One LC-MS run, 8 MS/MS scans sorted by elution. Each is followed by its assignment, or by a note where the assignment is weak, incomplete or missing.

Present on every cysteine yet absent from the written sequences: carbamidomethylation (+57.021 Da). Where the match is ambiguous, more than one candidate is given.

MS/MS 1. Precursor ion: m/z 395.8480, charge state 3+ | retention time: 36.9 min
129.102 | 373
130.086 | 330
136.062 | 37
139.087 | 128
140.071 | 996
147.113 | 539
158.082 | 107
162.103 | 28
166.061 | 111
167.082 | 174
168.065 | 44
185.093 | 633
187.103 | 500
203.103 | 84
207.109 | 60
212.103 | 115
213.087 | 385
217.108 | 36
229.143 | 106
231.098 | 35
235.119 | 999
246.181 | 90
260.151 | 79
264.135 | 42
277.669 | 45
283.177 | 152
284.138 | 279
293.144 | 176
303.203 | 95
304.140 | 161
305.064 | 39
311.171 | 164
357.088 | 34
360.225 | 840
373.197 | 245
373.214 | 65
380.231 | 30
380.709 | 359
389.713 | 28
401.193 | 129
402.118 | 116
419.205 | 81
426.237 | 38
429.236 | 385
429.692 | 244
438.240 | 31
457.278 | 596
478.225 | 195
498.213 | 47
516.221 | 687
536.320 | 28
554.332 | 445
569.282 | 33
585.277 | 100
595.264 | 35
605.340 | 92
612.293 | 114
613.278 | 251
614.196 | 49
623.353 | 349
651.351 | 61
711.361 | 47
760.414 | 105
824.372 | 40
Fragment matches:
147.11  y1 +K
246.18  y2 +V
303.20  y3 +G
360.23  y4 +G
457.28  y5 +P
229.14  y5++
554.33  y6 +P
277.67  y6++
478.23  y9++ +PHS(+79.97)
231.10  b2 +ET
129.10  y1-H2O
130.09  y1-NH3
623.35  y7-H3PO4
760.41  y8-H3PO4
380.71  y8-H3PO4++
429.24  y9-H3PO4++
213.09  b2-H2O
614.20  b5-H2O
203.10  a2
212.10  int PGG
235.12  int PH
305.06  int HS(+79.97)
311.17  int PGGV
402.12  int PHS(+79.97)
Rank 1: ETPHS(+79.97)PPGGVK 99%
Bond coverage: 7 of 10

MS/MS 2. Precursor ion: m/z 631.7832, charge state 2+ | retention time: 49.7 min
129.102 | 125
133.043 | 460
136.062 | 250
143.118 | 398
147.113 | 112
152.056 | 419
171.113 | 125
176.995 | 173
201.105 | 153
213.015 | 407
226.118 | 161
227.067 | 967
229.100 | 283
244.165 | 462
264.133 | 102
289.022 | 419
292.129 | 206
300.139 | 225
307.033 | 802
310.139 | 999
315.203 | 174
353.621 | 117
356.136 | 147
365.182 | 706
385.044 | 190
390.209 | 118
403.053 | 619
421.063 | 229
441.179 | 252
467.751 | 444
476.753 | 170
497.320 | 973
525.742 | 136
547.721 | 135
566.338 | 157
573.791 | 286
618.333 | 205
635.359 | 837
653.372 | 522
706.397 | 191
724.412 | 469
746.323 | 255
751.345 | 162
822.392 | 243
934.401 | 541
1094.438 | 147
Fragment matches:
147.11  y1 +K
244.17  y2 +P
497.32  y4 +PR
751.35  y6 +SS(+79.97)
822.39  y7 +A
525.74  y9++ +PM
310.14  b3 +(-17.03)-QTP
441.18  b4 +M
129.10  y1-H2O
566.34  y5-H3PO4
653.37  y6-H3PO4
724.41  y7-H3PO4
476.75  y9-H3PO4++
292.13  b3-H2O
300.14  int PMA
Rank 1: (-17.03)-QTPMASS(+79.97)PRPK 98%
Bond coverage: 7 of 10

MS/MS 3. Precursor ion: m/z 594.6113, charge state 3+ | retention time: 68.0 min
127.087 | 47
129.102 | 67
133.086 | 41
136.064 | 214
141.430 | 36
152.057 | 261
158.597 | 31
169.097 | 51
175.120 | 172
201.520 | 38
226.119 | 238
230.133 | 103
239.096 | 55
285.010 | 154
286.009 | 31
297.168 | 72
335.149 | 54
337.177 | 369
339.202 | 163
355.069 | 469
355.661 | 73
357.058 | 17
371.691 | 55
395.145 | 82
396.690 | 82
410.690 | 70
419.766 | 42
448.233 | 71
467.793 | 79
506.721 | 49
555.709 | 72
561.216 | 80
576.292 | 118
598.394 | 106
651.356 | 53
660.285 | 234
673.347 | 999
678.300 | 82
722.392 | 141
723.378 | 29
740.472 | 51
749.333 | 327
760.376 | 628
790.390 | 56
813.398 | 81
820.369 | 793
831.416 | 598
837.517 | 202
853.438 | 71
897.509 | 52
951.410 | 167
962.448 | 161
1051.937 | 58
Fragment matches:
175.12  y1 +R
335.15  y2 +C
448.23  y3 +L
576.29  y4 +Q
673.35  y5 +P
337.18  y5++
760.38  y6 +S
831.42  y7 +A
962.45  y8 +M
395.15  b3 +ARS(+79.97)
678.30  b6 +PSV
749.33  b7 +A
820.37  b8 +A
410.69  b8++
951.41  b9 +M
371.69  y6-H2O++
813.40  y7-H2O
297.17  b3-H3PO4
561.22  b5-H2O
660.29  b6-H2O
651.36  b7-H3PO4
722.39  b8-H3PO4
853.44  b9-H3PO4
226.12  int PQ
339.20  int PQL
Rank 1: ARS(+79.97)PSVAAMASPQLCR 99%
Bond coverage: 11 of 15

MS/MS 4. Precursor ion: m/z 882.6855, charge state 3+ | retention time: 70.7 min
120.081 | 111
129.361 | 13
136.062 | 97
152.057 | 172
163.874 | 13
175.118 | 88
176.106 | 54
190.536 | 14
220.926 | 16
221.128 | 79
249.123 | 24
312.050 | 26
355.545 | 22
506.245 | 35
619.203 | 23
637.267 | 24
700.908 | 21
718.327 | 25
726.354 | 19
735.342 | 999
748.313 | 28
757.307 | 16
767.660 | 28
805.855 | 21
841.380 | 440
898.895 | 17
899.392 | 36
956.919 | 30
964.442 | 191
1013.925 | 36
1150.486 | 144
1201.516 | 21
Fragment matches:
175.12  y1 +R
964.44  y8
735.34  y12++
841.38  y14++ +PD
898.90  y15++ +D
1013.93  y17++ +DD
249.12  b2 +FT
1150.49  y20-H3PO4++
637.27  b6-H3PO4
221.13  a2
506.25  int DPHR
718.33  int PDPHRD
120.08  immonium F
899.39  y15++ isotope
Rank 1: FTGS(+79.97)FDDDPDPHRDPYGEEVDR 90%
Bond coverage: 7 of 21

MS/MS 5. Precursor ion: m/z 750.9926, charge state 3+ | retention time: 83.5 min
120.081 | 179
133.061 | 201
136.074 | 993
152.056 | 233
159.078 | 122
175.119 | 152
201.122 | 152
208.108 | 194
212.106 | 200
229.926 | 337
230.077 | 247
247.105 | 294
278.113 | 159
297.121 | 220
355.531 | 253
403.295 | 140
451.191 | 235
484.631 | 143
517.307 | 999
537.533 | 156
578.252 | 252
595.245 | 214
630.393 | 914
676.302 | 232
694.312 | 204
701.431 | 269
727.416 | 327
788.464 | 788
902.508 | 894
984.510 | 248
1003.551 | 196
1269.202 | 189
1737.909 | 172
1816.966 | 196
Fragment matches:
175.12  y1 +R
517.31  y4 +TQL
630.39  y5 +I
701.43  y6 +A
788.46  y7 +S
902.51  y8 +N
1003.55  y9 +T
159.08  b2 +TG
Rank 1: TGSS(+79.97)PNSVSSS(+79.97)PTNSAITQLR 25%; or TGSS(+79.97)PNSVSS(+79.97)SPTNSAITQLR 10%; or TGS(+79.97)SPNSVSSS(+79.97)PTNSAITQLR 5%; or TGSSPNS(+79.97)VSSS(+79.97)PTNSAITQLR 5%; or none of these 55%
The site of the modification is ambiguous.

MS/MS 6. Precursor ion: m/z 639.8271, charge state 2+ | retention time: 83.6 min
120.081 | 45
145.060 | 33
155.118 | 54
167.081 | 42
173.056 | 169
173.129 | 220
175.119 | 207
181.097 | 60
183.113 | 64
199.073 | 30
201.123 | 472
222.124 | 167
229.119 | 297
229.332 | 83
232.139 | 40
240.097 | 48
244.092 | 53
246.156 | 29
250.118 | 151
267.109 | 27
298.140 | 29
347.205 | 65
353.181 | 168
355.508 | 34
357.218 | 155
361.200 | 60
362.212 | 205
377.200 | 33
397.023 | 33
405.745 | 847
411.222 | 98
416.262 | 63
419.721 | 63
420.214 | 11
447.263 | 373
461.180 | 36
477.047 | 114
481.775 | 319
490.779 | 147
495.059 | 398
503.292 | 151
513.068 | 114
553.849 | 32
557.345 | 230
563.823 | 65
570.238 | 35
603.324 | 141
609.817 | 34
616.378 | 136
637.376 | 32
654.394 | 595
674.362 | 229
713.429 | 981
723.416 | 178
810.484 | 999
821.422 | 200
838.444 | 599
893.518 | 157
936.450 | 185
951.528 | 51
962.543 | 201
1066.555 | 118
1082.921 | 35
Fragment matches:
175.12  y1 +R
232.14  y2 +G
416.26  y4 +AL
503.29  y5 +S
616.38  y6 +L
713.43  y7 +P
357.22  y7++
810.48  y8 +P
405.75  y8++
201.12  b2 +LS
893.52  y9-H3PO4
447.26  y9-H3PO4++
490.78  y10-H3PO4++
183.11  b2-H2O
173.13  a2
Rank 1: LSST(+79.97)PPLSALGR 99%
Bond coverage: 8 of 11

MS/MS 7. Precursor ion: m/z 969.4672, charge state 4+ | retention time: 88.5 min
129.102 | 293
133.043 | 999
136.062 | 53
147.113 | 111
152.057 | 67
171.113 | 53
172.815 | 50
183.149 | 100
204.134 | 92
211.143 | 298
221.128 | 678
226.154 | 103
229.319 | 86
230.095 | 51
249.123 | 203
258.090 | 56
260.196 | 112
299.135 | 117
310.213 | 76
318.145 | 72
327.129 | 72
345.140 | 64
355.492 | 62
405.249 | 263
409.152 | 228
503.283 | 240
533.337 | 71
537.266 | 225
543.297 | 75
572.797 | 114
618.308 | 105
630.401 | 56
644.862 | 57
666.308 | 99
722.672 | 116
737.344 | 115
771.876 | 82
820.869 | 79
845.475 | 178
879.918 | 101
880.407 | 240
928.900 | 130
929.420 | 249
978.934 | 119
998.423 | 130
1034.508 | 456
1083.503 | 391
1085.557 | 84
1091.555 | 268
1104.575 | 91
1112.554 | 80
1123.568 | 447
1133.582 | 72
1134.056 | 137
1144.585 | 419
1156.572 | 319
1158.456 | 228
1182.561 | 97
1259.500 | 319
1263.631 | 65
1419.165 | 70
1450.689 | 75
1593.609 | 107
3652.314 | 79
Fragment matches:
147.11  y1 +K
260.20  y2 +L
503.28  y4 +NE
618.31  y5 +D
845.48  y7 +KV
1144.59  y10 +PSD
572.80  y10++
820.87  y15++
928.90  y17++ +SE
1083.50  y20++ +PLV
722.67  y20+++
1182.56  y22++ +PT
1419.17  y27++
1091.56  y31+++
249.12  b2 +TF
409.15  b3 +C
129.10  y1-H2O
771.88  y15-H3PO4++
879.92  y17-H3PO4++
1034.51  y20-H3PO4++
1133.58  y22-H3PO4++
221.13  a2
310.21  int PLV
345.14  int ETGG
405.25  int PPPL
630.40  int PPPLPK
133.04  immonium C(cam)
Rank 1: TFCPPPLPKPSSTTPTPLVSETGGNS(+79.97)PSDKVDNELK 70%; or TFCPPPLPKPSSTTPTPLVSET(+79.97)GGNSPSDKVDNELK 20%
The site of the modification is ambiguous.

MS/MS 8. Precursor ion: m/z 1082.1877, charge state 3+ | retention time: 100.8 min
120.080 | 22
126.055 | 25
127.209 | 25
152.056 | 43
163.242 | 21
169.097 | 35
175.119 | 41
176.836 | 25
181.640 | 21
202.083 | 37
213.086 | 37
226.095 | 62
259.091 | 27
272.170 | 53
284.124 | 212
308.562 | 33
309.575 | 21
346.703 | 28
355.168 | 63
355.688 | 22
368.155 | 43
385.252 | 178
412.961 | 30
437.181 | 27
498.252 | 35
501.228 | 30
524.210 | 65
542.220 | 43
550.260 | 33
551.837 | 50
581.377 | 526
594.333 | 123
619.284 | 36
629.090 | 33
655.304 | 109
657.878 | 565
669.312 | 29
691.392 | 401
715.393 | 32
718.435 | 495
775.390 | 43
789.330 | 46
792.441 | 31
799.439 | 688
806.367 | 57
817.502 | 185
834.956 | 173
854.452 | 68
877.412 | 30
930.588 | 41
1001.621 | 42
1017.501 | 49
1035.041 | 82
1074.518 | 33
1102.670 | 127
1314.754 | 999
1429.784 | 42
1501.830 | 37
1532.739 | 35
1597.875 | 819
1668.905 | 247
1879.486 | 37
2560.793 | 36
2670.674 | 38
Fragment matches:
175.12  y1 +R
385.25  y3 +PI
581.38  y5 +PV
718.44  y6 +H
817.50  y7 +V
930.59  y8 +I
1001.62  y9 +A
1102.67  y10 +T
551.84  y10++
1314.75  y12 +PD
657.88  y12++
1429.78  y13 +D
715.39  y13++
1597.88  y15 +PA
799.44  y15++
1668.91  y16 +A
834.96  y16++
169.10  int AP
202.08  int SN
213.09  int DP
284.12  int PAD
498.25  int PDTAI
120.08  immonium F
Rank 1: SSSS(+79.97)QTLTQFDSNIAPADPDTAIVHPVPIR 20%; or S(+79.97)SSSQTLTQFDSNIAPADPDTAIVHPVPIR 15%; or SSSSQT(+79.97)LTQFDSNIAPADPDTAIVHPVPIR 15%; or SS(+79.97)SSQTLTQFDSNIAPADPDTAIVHPVPIR 10%; or none of these 40%
The site of the modification is ambiguous.

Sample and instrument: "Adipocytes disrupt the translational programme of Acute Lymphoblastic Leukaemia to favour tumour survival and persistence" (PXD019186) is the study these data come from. The sample originates from Homo sapiens. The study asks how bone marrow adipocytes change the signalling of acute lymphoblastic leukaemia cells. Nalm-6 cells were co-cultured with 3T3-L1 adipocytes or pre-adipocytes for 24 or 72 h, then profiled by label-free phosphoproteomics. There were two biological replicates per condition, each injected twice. Sample details: strain: Nalm-6; material: leukaemia cells isolated from co-culture; health: acute lymphoblastic leukaemia; medium: RPMI 1640 with 10% FBS; extract: phosphopeptides (TiO2 enrichment). Proteins were cut into peptides with trypsin. The mass spectrometer was Q Exactive.